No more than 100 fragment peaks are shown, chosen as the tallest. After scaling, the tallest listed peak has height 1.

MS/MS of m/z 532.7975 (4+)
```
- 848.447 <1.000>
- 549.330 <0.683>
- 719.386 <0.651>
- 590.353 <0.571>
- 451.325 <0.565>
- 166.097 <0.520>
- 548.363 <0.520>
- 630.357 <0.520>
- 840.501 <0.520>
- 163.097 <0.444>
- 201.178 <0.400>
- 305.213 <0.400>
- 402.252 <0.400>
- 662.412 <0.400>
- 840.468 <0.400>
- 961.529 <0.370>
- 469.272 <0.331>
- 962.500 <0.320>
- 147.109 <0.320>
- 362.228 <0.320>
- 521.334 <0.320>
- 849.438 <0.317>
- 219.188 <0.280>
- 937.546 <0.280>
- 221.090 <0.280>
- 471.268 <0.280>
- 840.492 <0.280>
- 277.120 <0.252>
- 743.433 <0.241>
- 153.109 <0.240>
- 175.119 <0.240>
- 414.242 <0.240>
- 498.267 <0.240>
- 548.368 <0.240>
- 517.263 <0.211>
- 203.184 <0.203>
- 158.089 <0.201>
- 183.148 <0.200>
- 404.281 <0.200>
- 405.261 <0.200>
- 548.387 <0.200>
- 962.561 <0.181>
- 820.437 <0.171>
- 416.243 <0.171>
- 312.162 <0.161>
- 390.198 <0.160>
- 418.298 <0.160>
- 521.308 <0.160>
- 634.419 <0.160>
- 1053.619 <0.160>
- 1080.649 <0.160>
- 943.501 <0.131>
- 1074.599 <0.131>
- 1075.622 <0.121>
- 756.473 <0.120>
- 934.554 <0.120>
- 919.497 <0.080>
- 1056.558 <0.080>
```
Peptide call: [iTRAQ8plex]-GIDEELLFEMVPK[iTRAQ8plex] 0.99
Molecular formula: C83[13C]14H158N20[15N]2O28S
Error: -6.5 ppm
Matched intensity: 26%
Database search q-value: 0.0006
Protein: Dihydropyrimidine dehydrogenase (TEU_00405, A0A097QR26)
Position in protein: 140-152
Order not fixed by the main ion series: I2-D3, F8-V11
Ion assignments: 305.213 tag ion, 362.228 b1, 451.325 y1, 548.368 y2, 590.353 b3, 719.386 b4, 820.437 a5, 848.447 b5, 943.501 b6-H2O, 961.529 b6, 1074.599 b7

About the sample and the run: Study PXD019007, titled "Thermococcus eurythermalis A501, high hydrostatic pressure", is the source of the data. Sampled organism(s): Thermococcus eurythermalis. Sample conditions: strain: A501; material: cells; medium: Thermococcales rich medium; genome: CP008887-CP008888. Digestion: trypsin. Instrument used: TripleTOF 5600.